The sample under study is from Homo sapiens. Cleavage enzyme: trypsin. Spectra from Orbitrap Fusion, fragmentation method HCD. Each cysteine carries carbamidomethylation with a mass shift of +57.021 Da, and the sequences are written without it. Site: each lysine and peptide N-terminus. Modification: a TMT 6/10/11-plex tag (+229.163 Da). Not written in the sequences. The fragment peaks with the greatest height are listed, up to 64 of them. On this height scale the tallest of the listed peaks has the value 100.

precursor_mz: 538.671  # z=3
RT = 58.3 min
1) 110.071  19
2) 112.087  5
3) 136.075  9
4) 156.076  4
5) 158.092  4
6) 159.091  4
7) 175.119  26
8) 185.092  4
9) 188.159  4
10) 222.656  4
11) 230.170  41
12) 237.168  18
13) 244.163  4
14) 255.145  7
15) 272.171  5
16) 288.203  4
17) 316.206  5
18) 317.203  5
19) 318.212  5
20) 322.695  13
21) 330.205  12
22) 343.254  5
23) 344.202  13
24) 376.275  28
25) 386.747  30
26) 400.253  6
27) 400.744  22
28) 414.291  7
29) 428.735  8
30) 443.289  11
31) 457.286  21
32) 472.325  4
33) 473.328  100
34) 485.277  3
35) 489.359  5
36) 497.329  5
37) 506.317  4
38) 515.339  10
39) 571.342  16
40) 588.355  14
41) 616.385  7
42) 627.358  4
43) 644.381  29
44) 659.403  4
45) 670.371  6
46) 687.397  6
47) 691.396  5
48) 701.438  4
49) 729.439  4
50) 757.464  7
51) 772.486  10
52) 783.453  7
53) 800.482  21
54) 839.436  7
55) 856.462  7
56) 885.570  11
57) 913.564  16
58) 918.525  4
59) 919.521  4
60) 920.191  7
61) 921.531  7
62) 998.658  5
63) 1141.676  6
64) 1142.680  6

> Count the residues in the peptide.
Residues: 10.

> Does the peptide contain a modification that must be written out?
The answer is no.

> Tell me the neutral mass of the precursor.
From (m/z − 1.00728) × 3 we get 1612.991 Da.

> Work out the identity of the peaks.
imm. R-NH3 112.087; cleaved tag 230.170; y2++ 237.168; b4++ 344.202; y1 376.275; b5++ 400.744; b6++ 457.286; y2 473.328; b8++ 571.342; y3 588.355; a4 659.403; b4-NH3 670.371; b4 687.397; y4 701.438; a5 772.486; b5-NH3 783.453; b5 800.482; a6 885.570; b6 913.564; b8 1141.676; b8 iso1 1142.680

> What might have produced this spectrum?
RETALLIDPK, probability 99%

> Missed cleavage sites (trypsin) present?
No cut occurred after R1, so the count is 1.

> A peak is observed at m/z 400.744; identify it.
Ion: b5++. m/z: 400.744. Corresponds to the first 5 residues (RETAL), charge 2+.

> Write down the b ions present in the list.
b4, b5, b6 and b8.